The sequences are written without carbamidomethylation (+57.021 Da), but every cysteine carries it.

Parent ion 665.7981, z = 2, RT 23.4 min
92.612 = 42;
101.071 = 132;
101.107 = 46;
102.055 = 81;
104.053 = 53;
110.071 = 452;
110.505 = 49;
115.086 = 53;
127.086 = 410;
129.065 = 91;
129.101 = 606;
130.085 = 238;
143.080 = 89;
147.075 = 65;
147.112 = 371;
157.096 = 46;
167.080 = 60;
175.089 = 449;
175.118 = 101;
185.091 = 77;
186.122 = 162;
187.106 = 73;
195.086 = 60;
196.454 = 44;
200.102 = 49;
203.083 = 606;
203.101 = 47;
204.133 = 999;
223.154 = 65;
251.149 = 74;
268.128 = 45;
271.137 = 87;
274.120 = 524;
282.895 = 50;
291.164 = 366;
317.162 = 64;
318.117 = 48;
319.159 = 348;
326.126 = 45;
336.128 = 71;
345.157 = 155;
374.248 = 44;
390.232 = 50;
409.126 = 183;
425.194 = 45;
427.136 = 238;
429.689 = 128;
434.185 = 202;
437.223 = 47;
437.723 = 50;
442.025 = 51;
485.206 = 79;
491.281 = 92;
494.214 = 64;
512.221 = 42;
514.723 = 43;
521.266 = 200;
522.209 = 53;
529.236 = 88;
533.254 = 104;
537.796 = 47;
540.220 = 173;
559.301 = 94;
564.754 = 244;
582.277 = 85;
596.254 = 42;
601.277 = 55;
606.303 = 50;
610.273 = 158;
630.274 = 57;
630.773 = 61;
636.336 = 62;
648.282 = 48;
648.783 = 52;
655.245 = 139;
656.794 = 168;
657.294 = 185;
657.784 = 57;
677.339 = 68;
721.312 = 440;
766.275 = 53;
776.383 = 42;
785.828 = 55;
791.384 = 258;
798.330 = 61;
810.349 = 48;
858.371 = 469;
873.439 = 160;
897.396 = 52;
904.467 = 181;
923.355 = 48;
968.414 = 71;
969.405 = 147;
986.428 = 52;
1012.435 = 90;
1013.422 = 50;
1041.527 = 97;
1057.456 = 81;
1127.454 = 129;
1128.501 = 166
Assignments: y1 +K 147.11; y2 +G 204.13; y3 +D 319.16; y4 +D 434.19; y5 +V 533.25; y7 +GM 721.31; y8 +H 858.37; y8(2+) 429.69; y9 +Q 986.43; y10 +A 1057.46; y10(2+) 529.24; y11 +A 1128.50; y11(2+) 564.75; y12(2+) +M 630.27; b2 +AM 203.08; b3 +A 274.12; b4 +A 345.16; b6 +QH 610.27; b8 +GM 798.33; b9 +V 897.40; b10 +D 1012.44; b11 +D 1127.45; y1-H2O 129.10; y1-NH3 130.09; y2-H2O 186.12; y2-NH3 187.11; y9-H2O 968.41; y9-NH3 969.41; y9-NH3(2+) 485.21; a2 175.09; a4 317.16; a6 582.28; internal-AA-CO 115.09; internal-AA 143.08; internal-HG 195.09; internal-AQ 200.10; internal-AAQ 271.14; internal-HGM 326.13; internal-HGMV 425.19; imm Q 101.07; imm K 101.11; imm M 104.05; imm H 110.07; y12(2+) iso1 630.77
Putative peptide: AMAAQHGMVDDGK
ID confidence: 0.99
Modifications: none | Elemental formula: C53H87N17O19S2 | Precursor mass error: +0.8 ppm | From protein: Scinderin like b (scinlb, A0A671XT38) | Protein positions: 429-441 | Species: Sparus aurata | Neutral mass: 1329.582 Da | Order not fixed by the main ion series: G7-M8

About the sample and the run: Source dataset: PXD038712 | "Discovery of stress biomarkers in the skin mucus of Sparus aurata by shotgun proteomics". The sample analysed here came from Sparus aurata. Conditions of this sample: material: skin mucus; treatment: hypoxia. Peptides were produced with trypsin as the protease. What were the spectra measured on? Q Exactive.